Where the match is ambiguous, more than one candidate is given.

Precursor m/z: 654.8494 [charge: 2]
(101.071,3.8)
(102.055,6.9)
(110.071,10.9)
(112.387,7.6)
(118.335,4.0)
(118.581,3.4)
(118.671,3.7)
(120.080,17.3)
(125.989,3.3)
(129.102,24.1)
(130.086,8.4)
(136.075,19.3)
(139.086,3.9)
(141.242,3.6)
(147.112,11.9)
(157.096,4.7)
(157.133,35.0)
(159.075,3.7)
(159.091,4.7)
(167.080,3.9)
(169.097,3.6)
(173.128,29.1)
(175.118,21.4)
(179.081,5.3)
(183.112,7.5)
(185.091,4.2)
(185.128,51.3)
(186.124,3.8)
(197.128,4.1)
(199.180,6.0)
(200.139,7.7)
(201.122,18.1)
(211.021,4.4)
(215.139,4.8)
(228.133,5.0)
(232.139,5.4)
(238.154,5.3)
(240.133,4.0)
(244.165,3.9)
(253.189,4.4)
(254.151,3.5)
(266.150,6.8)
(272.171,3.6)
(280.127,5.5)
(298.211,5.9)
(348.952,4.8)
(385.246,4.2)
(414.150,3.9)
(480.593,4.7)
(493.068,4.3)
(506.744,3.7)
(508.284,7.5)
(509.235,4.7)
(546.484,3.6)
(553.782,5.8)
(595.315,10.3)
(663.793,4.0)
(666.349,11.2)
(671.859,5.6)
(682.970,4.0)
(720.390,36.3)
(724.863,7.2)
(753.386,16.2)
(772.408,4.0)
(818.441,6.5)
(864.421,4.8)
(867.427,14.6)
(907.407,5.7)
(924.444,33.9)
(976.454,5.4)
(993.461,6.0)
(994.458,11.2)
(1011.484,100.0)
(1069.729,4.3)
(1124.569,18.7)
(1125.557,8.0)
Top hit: ALISGNSASSFVR (0.99)
Modifications: none; Monoisotopic mass: 1307.6834 Da; Matched intensity: 55%; Backbone bonds with an ion: 9 of 12; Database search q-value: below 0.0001; Measured neutral mass: 1307.684 Da; Residues the ladder does not order: A1-L2, S10-V12
Marked peaks: {"175.118": "y1", "508.284": "y4", "595.315": "y5", "666.349": "y6", "753.386": "y7", "867.427": "y8", "924.444": "y9", "1011.484": "y10", "1124.569": "y11", "185.128": "b2", "298.211": "b3", "385.246": "b4", "993.461": "y10-H2O", "994.458": "y10-NH3", "553.782": "y11-H2O++", "157.133": "a2", "159.075": "int(SA)", "173.128": "int(IS-CO)", "183.112": "int(IS-H2O)", "201.122": "int(IS)", "120.080": "immonium F"}

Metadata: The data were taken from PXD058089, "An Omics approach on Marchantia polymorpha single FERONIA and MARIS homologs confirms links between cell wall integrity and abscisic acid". The sample was obtained from Marchantia polymorpha. Proteins were proteolysed with trypsin. Spectra from Q Exactive Plus, fragmentation method HCD.